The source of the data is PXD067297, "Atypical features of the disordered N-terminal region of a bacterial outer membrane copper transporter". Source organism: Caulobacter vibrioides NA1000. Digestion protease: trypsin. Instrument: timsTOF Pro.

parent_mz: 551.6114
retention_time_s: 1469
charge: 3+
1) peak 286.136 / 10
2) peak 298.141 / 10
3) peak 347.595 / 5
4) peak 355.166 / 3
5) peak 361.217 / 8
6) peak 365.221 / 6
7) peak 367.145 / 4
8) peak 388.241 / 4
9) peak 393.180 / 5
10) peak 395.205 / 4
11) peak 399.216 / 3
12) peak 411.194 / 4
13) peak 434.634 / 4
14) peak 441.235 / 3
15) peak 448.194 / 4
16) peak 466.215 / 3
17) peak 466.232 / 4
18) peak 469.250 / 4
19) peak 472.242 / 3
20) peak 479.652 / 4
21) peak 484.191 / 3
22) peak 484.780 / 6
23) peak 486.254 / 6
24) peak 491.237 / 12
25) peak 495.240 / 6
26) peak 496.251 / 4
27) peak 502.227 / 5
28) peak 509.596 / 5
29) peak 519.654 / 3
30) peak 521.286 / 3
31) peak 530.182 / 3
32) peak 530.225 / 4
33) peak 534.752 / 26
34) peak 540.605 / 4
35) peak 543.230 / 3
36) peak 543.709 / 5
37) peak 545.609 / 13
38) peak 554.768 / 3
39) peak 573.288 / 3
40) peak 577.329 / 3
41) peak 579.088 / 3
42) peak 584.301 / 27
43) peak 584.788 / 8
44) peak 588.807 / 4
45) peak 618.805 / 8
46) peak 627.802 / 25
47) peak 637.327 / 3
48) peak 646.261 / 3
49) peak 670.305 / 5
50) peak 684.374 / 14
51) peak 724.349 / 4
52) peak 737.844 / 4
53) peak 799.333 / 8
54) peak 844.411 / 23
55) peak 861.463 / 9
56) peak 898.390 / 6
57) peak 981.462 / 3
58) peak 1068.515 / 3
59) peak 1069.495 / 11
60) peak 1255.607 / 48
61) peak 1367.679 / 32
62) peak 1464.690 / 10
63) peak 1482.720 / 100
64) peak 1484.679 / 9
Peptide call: GIDLSVSHC(+57.02)VSHSVR (confidence 0.99)
Mods: carbamidomethylation on C9
Chemical formula: C68H113N23O23S
Calculated mass: 1651.8100 Da
Precursor mass error: +1.4 ppm
Share of listed intensity explained: 51%
Protein match: Amidase family protein (CCNA_01384, A0A0H3C7T1)
Residues whose order the peaks leave open: G1-I2, V6-S7, S11-H12, S13-R15
Fragment assignments:
b3	286.136
y3	361.217
b4	399.216
SVSH internal	411.194
b5	486.254
y8^2	491.237
b10^2	534.752
precursor-H2O^3	545.609
y11-H2O^2	618.805
y11^2	627.802
y6	684.374
y7	844.411
y8	981.462
b10	1068.515
y12	1367.679
y13-H2O	1464.690
y13	1482.720